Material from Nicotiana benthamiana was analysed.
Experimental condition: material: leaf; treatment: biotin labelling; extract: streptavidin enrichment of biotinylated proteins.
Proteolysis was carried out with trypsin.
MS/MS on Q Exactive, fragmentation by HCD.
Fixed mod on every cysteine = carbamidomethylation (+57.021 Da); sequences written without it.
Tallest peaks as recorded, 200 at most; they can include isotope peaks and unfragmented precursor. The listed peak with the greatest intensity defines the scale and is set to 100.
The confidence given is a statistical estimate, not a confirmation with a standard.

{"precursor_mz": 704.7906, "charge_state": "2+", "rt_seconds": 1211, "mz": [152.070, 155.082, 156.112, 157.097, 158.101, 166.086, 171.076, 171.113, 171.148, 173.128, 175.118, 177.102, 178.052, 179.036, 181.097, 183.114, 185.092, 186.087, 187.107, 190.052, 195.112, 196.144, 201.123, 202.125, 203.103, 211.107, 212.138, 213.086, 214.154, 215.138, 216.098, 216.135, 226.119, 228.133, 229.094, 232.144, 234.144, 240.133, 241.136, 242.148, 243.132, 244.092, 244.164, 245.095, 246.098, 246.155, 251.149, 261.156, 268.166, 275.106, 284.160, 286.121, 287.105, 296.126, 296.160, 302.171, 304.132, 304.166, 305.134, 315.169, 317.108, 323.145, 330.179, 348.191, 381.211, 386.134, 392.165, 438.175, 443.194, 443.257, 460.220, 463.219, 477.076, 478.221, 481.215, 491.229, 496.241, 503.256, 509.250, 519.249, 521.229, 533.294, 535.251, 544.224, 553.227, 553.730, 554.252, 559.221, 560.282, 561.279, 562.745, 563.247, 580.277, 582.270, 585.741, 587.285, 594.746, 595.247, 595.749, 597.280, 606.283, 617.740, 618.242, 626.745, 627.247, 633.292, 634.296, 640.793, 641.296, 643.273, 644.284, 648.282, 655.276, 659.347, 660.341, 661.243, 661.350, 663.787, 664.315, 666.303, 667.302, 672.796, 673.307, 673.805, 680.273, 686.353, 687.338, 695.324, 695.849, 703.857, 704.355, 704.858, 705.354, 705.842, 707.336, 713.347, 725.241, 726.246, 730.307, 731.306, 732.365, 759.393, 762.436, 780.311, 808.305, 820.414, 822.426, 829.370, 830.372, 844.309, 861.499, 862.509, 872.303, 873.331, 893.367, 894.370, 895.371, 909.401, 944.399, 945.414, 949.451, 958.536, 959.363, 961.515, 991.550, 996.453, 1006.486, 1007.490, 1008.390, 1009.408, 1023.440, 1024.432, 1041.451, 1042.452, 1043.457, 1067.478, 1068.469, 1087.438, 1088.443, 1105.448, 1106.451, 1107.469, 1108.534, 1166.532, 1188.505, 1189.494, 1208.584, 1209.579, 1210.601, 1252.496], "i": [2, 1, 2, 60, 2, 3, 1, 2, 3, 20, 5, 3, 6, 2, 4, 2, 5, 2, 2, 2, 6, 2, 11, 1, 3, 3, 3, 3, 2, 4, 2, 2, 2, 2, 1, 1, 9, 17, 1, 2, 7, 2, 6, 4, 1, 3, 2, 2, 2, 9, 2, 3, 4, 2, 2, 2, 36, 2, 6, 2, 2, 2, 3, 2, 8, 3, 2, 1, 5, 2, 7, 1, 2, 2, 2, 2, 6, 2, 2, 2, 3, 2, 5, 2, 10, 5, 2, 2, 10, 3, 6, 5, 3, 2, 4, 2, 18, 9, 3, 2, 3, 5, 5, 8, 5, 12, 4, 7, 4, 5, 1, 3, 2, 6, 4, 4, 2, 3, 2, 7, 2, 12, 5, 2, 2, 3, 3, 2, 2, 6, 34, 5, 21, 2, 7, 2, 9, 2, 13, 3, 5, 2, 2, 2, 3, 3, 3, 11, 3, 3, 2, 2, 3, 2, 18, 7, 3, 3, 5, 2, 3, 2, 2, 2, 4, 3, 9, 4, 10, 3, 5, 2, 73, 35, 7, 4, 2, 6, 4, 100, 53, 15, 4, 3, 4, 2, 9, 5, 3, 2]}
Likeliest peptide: GVM[Oxidation]PDYSM[Oxidation]DFSK [0.99]
Mods: oxidation on M3 and oxidation on M8
Precursor mass error: -1.4 ppm
Matched intensity: 52%
Bonds covered: 9 of 11
Precursor neutral mass: 1407.567 Da
Order not fixed by the main ion series: G1-V2, S11-K12
Peaks accounted for: b2 (157.097), b2 iso1 (158.101), y2-H2O (216.135), y2 (234.144), b3-CH4SO (240.133), b3-CH4SO iso1 (241.136), b3-H2O (286.121), b3 (304.132), b3 iso1 (305.134), y3 (381.211), y4 (496.241), y9-CH4SO²⁺ (521.229), y9-H2O²⁺ (544.224), y9²⁺ (553.227), y9²⁺ iso1 (553.730), y10-CH4SO²⁺ (594.746), y10-CH4SO²⁺ iso1 (595.247), y10-CH4SO²⁺ iso2 (595.749), y10-H2O²⁺ (617.740), y10-H2O²⁺ iso1 (618.242), y10²⁺ (626.745), y10²⁺ iso1 (627.247), y5 (643.273), y6-CH4SO (666.303), y6-CH4SO iso1 (667.302), PDYSM[Oxidation]D internal (725.241), PDYSM[Oxidation]D internal iso1 (726.246), y6 (730.307), y6 iso1 (731.306), y7-CH4SO (829.370), y7-CH4SO iso1 (830.372), y7 (893.367), y7 iso1 (894.370), y7 iso2 (895.371), y8-CH4SO (944.399), y8 (1008.390), y9-CH4SO (1041.451), y9-CH4SO iso1 (1042.452), y9-CH4SO iso2 (1043.457), y9-H2O (1087.438), y9-H2O iso1 (1088.443), y9 (1105.448), y9 iso1 (1106.451)